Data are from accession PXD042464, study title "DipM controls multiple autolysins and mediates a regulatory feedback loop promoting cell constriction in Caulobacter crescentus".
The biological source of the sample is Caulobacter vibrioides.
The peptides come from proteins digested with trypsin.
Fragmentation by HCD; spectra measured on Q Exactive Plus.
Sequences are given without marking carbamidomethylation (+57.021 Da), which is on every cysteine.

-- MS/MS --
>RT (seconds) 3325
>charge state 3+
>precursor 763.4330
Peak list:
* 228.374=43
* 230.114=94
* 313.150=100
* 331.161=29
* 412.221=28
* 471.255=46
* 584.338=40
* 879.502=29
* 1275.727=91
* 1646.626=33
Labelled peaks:
879.502  y9
1275.727  y13
230.114  b2 +TQ
331.161  b3 +T
313.150  b3-H2O
412.221  b4-H2O
471.255  int. PTSGK
584.338  int. PTSGKI
Peptide matches:
1) TQTVPTSGKIPVTVLTGYLGAGK (60%)
Observed mass: 2287.277 Da